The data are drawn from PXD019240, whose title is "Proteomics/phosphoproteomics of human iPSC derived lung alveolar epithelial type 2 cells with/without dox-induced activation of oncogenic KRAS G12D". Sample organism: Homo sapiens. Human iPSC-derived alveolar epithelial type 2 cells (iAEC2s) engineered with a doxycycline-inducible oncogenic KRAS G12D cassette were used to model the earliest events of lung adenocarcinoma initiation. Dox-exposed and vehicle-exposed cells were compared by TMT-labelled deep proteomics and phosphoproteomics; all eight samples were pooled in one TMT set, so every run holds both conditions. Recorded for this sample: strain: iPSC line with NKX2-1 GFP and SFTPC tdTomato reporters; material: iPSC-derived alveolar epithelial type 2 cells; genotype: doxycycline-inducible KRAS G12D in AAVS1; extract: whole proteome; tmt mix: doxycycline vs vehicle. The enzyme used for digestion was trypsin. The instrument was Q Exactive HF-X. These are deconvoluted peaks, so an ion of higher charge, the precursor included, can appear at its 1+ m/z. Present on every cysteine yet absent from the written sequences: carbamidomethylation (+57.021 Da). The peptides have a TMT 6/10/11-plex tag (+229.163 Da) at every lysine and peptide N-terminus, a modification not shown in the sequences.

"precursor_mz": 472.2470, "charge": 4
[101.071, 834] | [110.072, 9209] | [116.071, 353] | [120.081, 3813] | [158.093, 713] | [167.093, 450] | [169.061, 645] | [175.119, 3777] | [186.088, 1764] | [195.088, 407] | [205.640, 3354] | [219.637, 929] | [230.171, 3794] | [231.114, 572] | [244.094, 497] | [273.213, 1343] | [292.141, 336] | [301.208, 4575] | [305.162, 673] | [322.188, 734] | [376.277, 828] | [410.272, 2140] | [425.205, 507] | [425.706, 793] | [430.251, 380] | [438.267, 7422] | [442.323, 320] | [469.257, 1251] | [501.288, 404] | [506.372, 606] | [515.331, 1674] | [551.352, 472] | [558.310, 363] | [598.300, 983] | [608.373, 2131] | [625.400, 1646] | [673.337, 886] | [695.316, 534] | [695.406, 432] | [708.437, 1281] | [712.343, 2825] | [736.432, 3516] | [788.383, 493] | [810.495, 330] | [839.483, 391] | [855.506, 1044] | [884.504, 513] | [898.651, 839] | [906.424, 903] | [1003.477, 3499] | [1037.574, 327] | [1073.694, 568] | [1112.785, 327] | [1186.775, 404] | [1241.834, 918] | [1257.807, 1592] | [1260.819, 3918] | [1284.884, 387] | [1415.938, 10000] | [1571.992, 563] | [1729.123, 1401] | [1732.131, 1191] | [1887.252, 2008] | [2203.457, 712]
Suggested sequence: AHLGQFPGHNEFFR
Certainty: high, 99%
Theoretical neutral mass: 1884.9586 Da
Intensity explained: 60%
Bonds covered: 13 of 13
Protein match: Cdc42 effector protein 3 (CDC42EP3, Q9UKI2)
Position in protein: 73-86
Measured neutral mass: 1884.959 Da
Residues whose order the peaks leave open: none
Annotated peaks:
* 110.07 = immonium H
* 438.27 = b2
* 301.21 = b1
* 120.08 = immonium F
* 230.17 = cleaved tag
* 175.12 = y1
* 736.43 = b5
* 1003.48 = y8
* 712.34 = y5
* 410.27 = a2
* 608.37 = b4
* 186.09 = internal GQ
* 273.21 = a1
* 708.44 = a5
* 469.26 = y3
* 598.30 = y4
* 219.64 = b2 2+
* 906.42 = y7
* 101.07 = immonium Q
* 322.19 = y2
* 158.09 = y1-NH3
* 305.16 = y2-NH3
* 695.32 = y5-NH3
* 425.21 = y6 2+
* 244.09 = internal NE
* 551.35 = b3
* 167.09 = internal GH-CO
* 195.09 = internal GH
* 292.14 = internal PGH
* 1037.57 = b8